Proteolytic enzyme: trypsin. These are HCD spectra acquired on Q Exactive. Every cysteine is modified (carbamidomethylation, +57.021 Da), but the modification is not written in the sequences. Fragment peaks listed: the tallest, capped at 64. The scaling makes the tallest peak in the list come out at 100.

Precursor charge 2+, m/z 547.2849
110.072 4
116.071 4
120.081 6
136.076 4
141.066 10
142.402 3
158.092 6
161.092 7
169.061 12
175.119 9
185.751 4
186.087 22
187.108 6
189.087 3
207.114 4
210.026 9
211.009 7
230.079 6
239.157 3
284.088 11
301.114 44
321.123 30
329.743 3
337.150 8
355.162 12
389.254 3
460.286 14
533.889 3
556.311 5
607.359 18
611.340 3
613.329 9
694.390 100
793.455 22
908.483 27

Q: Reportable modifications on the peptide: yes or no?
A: No, none to report.

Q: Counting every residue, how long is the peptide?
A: 10 residues.

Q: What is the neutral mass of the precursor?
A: It comes to 1092.555 Da, via (m/z − 1.00728) × 2.

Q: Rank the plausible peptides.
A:
1. ANDVSFATIR [0.99]

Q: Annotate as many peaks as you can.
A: 120.081 -> immonium F; 158.092 -> a(2); 169.061 -> b(2)-NH3; 175.119 -> y(1); 186.087 -> b(2); 187.108 -> internal VS; 230.079 -> internal ND; 284.088 -> b(3)-NH3; 301.114 -> b(3); 389.254 -> y(3); 460.286 -> y(4); 607.359 -> y(5); 694.390 -> y(6); 793.455 -> y(7); 908.483 -> y(8)

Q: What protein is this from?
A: Signal transducer and activator of transcription 1-alpha/beta (STAT1, P42224), residues 47 to 56.

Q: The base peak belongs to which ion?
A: m/z 694.390 represents y(6), namely the last 6 residues (SFATIR), charge 1+.